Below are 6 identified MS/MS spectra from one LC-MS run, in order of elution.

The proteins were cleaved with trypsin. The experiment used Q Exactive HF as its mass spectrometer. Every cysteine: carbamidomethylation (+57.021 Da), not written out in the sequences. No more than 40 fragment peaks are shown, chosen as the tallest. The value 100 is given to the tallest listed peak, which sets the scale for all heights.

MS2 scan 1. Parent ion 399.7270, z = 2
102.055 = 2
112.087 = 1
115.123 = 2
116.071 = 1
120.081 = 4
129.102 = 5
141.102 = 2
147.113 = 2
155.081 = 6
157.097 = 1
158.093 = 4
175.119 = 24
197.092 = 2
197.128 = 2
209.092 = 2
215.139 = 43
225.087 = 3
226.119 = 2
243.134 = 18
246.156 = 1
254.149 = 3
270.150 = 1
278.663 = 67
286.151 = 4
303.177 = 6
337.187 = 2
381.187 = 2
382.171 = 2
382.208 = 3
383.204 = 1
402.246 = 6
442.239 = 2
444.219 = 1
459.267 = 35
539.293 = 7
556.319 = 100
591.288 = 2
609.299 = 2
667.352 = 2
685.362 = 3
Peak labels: y5 = 556.319 | y5^2 = 278.663 | a2 = 215.139 | y4 = 459.267 | y1 = 175.119 | b2 = 243.134 | y5-NH3 = 539.293 | y2 = 303.177 | PG internal = 155.081 | y3 = 402.246 | GV-CO internal = 129.102 | y1-NH3 = 158.093 | y2-NH3 = 286.151 | PGVQ internal = 382.208 | y6 = 685.362 | PGV internal = 254.149 | imm E = 102.055 | y6-H2O = 667.352 | y4-NH3 = 442.239 | imm R-NH3 = 112.087 | GV internal = 157.097 | y5-NH3^2 = 270.150
Proposed peptide: IEPGVQR
Certainty: 99%

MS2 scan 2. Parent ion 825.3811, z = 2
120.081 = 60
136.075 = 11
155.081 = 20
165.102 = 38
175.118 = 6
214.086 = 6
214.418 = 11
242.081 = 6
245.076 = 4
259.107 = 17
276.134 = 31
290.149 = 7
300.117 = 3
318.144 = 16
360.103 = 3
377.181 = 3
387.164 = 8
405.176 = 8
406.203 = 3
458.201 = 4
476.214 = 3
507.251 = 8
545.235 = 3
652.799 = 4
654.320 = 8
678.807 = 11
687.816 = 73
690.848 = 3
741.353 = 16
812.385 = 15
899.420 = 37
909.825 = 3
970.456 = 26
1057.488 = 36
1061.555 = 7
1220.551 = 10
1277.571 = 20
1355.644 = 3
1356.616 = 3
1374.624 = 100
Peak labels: y14 = 1374.624 | y14^2 = 687.816 | imm F = 120.081 | y9 = 899.420 | y11 = 1057.488 | b2 = 276.134 | y10 = 970.456 | PG internal = 155.081 | y13 = 1277.571 | b2-NH3 = 259.107 | y7 = 741.353 | PGY internal = 318.144 | y8 = 812.385 | y14-H2O^2 = 678.807 | imm Y = 136.075 | y12 = 1220.551 | y6 = 654.320 | y5 = 507.251 | PGYS internal = 405.176 | y1 = 175.118 | y14-H2O = 1356.616 | PGYSA internal = 476.214 | y4 = 406.203
Proposed peptide: FQPGYSASASFTSGSR
Certainty: 99%

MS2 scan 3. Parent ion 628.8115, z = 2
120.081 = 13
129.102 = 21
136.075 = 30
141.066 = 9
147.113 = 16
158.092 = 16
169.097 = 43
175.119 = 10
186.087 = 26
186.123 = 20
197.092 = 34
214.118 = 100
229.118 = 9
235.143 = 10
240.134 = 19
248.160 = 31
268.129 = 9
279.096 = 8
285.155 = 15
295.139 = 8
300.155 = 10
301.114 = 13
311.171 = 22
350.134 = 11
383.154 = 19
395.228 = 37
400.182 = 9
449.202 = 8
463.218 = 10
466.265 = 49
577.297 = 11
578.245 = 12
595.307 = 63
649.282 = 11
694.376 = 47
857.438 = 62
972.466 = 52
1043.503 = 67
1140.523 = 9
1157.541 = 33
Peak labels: b2 = 214.118 | y9 = 1043.503 | y5 = 595.307 | y7 = 857.438 | y8 = 972.466 | y4 = 466.265 | y6 = 694.376 | y3 = 395.228 | b2-NH3 = 197.092 | y10 = 1157.541 | y2 = 248.160 | imm Y = 136.075 | NA internal = 186.087 | y1-H2O = 129.102 | a2 = 186.123 | b4-NH3 = 383.154 | NA-CO internal = 158.092 | y1 = 147.113 | b3 = 285.155 | NAD internal = 301.114 | imm F = 120.081 | ADY internal = 350.134 | y5-H2O = 577.297 | YVEA internal = 463.218 | VEA internal = 300.155 | b4 = 400.182 | b3-NH3 = 268.129 | y10-NH3 = 1140.523 | VE internal = 229.118 | DY internal = 279.096 | ADYV internal = 449.202
Proposed peptide: VNADYVEAFTK
Certainty: 99%

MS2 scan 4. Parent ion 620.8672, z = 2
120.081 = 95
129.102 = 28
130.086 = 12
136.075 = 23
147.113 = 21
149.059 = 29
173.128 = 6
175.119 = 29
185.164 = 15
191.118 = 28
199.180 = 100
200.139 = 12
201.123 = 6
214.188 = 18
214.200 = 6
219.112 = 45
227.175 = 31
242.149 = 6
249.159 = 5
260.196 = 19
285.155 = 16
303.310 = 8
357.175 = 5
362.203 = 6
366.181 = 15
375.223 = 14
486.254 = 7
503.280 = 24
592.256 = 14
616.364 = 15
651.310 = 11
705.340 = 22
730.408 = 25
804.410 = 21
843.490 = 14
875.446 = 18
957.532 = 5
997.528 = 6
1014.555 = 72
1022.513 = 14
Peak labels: a2 = 199.180 | y9 = 1014.555 | b2 = 227.175 | y1-H2O = 129.102 | y6 = 730.408 | y4 = 503.280 | y1 = 147.113 | y2 = 260.196 | LGN internal = 285.155 | y5 = 616.364 | y7 = 843.490 | y3 = 375.223 | y1-NH3 = 130.086 | y4-NH3 = 486.254 | y9-NH3 = 997.528 | IQ internal = 242.149 | y8 = 957.532 | IQD internal = 357.175
Proposed peptide: LLGNLNIQDLK
Certainty: 99%

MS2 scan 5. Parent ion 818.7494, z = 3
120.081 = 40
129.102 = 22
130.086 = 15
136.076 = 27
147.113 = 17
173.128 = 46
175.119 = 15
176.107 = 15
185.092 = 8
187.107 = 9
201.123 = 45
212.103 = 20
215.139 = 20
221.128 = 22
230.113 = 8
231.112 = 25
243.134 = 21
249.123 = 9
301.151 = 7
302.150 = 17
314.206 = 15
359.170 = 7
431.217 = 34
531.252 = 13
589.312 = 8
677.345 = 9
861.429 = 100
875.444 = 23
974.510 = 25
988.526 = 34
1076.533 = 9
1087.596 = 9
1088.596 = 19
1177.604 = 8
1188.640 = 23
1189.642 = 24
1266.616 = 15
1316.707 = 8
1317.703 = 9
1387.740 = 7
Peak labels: y8 = 861.429 | a2 = 173.128 | b2 = 201.123 | y8^2 = 431.217 | imm Y = 136.076 | y9 = 974.510 | y1-H2O = 129.102 | LE internal = 243.134 | LE-CO internal = 215.139 | y1 = 147.113 | y11 = 1266.616 | b3 = 314.206 | y1-NH3 = 130.086 | VS internal = 187.107 | y6 = 677.345 | PS internal = 185.092
Proposed peptide: SILEGVLLDTM[Oxidation]YEIPSQSEVSK
Certainty: 90%

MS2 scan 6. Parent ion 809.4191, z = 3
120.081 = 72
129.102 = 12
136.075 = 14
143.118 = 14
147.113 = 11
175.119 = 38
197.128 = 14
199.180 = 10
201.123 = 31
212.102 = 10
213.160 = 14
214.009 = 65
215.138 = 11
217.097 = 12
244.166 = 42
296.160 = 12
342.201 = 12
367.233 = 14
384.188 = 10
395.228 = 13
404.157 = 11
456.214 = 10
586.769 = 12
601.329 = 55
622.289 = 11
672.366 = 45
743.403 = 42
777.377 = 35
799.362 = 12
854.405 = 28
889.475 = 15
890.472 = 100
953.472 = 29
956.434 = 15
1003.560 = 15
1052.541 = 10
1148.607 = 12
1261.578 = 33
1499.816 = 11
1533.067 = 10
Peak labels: y8 = 890.472 | imm F = 120.081 | y5 = 601.329 | y6 = 672.366 | y7 = 743.403 | y1 = 175.119 | VT internal = 201.123 | y9 = 1003.560 | LV internal = 213.160 | a4 = 367.233 | b4 = 395.228 | LVE internal = 342.201 | b7 = 799.362 | b3 = 296.160 | QM[Oxidation]Q internal = 404.157 | y15 = 1499.816 | PGSAA internal = 384.188
Proposed peptide: [Gln->pyro-Glu]-QALVEQM[Oxidation]QPGSAALIFAAPEVTR
Certainty: 90%